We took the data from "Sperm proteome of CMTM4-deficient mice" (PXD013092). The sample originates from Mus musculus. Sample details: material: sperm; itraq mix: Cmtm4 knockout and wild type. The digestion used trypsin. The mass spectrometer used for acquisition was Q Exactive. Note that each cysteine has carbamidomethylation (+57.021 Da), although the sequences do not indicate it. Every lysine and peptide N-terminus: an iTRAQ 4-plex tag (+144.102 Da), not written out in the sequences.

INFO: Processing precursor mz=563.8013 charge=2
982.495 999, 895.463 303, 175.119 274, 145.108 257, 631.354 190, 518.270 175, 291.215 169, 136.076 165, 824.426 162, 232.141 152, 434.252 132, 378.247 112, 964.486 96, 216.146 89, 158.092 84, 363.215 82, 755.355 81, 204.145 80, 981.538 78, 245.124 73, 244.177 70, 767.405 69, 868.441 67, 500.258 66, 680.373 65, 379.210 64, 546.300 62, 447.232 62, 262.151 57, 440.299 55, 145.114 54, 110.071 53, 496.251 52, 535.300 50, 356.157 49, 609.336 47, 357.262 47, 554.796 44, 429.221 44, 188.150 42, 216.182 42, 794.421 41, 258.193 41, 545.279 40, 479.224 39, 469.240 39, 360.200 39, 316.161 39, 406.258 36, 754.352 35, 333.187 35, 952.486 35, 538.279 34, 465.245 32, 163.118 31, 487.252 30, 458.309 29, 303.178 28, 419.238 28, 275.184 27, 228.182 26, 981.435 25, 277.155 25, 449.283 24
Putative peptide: SAGSALYASR, probability 99%
Modifications: only the fixed ones | Formula: C45[13C]3H79N14[15N]O16 | Intensity explained: 49% | Bonds covered: 9 of 9 | Protein's organism: Mus musculus | Precursor neutral mass: 1125.588 Da
Marked peaks:
136.076 imm Y
145.108 cleaved tag
158.092 y1-NH3
175.119 y1
204.145 a1
232.141 b1
245.124 y2-NH3
262.151 y2
275.184 a2
277.155 LY internal
303.178 b2
316.161 y3-NH3
333.187 y3
360.200 b3
419.238 a4
429.221 b4-H2O
447.232 b4
479.224 y4-NH3
496.251 y4
500.258 b5-H2O
518.270 b5
554.796 precursor-H2O^2+
609.336 y5
631.354 b6
680.373 y6
767.405 y7
794.421 b7
824.426 y8
895.463 y9
952.486 b9